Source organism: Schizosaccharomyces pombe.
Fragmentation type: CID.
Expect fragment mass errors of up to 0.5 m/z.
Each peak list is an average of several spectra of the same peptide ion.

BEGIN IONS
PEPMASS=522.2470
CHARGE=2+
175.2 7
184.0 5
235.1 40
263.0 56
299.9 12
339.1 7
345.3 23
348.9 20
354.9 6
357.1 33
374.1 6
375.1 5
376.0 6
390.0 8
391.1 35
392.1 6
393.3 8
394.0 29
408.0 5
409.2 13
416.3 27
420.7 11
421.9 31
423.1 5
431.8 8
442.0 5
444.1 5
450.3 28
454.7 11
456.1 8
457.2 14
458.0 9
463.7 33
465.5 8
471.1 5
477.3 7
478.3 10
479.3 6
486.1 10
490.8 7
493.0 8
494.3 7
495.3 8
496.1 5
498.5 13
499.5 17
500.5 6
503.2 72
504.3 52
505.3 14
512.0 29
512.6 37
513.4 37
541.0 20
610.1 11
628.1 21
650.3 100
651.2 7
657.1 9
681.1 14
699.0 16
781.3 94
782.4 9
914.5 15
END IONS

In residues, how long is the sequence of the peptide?
The peptide is 9 residues long.

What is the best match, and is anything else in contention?
#1 DFMFSAPTK [0.99]

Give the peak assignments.
235.1 (a2), 263.0 (b2), 345.3 (y3), 376.0 (b3-H2O), 391.1 (y7²⁺), 394.0 (b3), 416.3 (y4), 486.1 (y5-NH3), 503.2 (y5), 513.4 (prec-H2O²⁺), 541.0 (b4), 610.1 (b5-H2O), 628.1 (b5), 650.3 (y6), 651.2 (y6 M+1), 681.1 (b6-H2O), 699.0 (b6), 781.3 (y7), 782.4 (y7 M+1)

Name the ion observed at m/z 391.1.
m/z 391.1 is labelled y7²⁺, which refers to the last 7 residues (MFSAPTK), charge 2+.

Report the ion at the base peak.
m/z 650.3 represents y6, namely the last 6 residues (FSAPTK), charge 1+.